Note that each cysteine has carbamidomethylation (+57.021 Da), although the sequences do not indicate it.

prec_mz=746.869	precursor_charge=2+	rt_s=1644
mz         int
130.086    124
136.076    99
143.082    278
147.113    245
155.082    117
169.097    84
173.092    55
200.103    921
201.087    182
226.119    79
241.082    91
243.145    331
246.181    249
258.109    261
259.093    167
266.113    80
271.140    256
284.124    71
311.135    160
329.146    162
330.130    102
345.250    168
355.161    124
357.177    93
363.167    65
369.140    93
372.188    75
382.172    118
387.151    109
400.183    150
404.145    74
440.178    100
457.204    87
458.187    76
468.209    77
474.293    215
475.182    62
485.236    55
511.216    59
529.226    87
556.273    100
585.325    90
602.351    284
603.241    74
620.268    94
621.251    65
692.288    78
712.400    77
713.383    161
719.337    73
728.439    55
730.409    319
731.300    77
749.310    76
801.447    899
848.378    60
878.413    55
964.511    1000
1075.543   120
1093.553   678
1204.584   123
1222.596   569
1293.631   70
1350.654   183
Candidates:
  AAGAEEYAQQEVVK | 0.99
Molecular formula: C64H101N17O24
Theoretical neutral mass: 1491.7205 Da
Explained intensity: 83%
Protein: 2',3'-cyclic-nucleotide 3'-phosphodiesterase (Cnp, P16330)
Protein positions: 261-274
Measured neutral mass: 1491.723 Da
Order taken from the database: none
Fragment matches: {"130.086": "y1-NH3", "136.076": "immonium Y", "143.082": "b2", "147.113": "y1", "173.092": "internal AE-CO", "200.103": "b3", "201.087": "internal AE", "241.082": "internal EE-H2O", "243.145": "a4", "246.181": "y2", "258.109": "internal QE", "259.093": "internal EE", "271.140": "b4", "329.146": "internal AGAE", "330.130": "internal AEE", "345.250": "y3", "357.177": "internal QEV", "363.167": "internal YAQ", "372.188": "a5", "382.172": "b5-H2O", "387.151": "internal GAEE", "400.183": "b5", "457.204": "internal AQQE", "474.293": "y4", "485.236": "internal QQEV", "511.216": "b6-H2O", "529.226": "b6", "585.325": "y5-NH3", "602.351": "y5", "692.288": "b7", "712.400": "y6-H2O", "713.383": "y6-NH3", "730.409": "y6", "801.447": "y7", "964.511": "y8", "1075.543": "y9-H2O", "1093.553": "y9", "1204.584": "y10-H2O", "1222.596": "y10", "1293.631": "y11", "1350.654": "y12"}

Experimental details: Sample source (organism): Mus musculus. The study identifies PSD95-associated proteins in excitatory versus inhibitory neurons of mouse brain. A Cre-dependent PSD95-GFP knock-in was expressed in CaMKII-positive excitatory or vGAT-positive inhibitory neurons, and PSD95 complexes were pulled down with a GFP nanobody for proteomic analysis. Experimental condition: genotype: PSD95-GFP knock-in, Cre in vGAT inhibitory neurons; neuron type: inhibitory; extract: GFP nanobody pull-down of PSD95 complexes. Proteolysis was carried out with trypsin. MS/MS on LTQ, fragmentation by HCD.